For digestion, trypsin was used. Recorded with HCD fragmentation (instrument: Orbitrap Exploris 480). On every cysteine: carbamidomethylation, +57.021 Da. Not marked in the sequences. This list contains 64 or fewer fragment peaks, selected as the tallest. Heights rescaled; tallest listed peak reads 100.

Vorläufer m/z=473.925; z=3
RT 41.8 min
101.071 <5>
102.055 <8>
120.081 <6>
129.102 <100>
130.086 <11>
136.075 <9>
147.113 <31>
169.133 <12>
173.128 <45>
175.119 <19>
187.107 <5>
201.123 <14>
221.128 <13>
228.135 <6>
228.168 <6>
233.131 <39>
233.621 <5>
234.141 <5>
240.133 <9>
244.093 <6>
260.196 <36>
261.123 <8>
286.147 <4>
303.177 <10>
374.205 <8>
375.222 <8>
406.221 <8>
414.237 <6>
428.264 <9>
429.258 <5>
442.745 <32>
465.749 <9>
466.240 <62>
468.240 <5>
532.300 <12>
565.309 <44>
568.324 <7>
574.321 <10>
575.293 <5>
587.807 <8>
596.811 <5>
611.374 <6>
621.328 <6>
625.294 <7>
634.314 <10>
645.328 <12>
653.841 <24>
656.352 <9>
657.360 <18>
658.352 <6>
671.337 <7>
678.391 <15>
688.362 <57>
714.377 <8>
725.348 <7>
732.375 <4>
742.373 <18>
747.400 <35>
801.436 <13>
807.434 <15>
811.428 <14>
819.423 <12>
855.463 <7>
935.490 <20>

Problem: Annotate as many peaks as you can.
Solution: 175.119 -> y1+ +R; 303.177 -> y2+ +Q; 466.240 -> y3+ +Y; 233.621 -> y3++; 565.309 -> y4+ +V; 678.391 -> y5+ +L; 807.434 -> y6+ +E; 935.490 -> y7+ +Q; 532.300 -> y8++ +K; 653.841 -> y10++ +NE; 228.135 -> b2+ +IN; 742.373 -> b6+; 855.463 -> b7+ +L; 286.147 -> y2-NH3+; 587.807 -> y9-H2O++; 645.328 -> y10-NH3++; 725.348 -> b6-NH3+; 714.377 -> a6+; 101.071 -> imm Q; 102.055 -> imm E; 136.075 -> imm Y

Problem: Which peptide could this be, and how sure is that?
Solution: INEKQELVYQR
Conf.: 99%

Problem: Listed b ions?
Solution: b2, b6 and b7.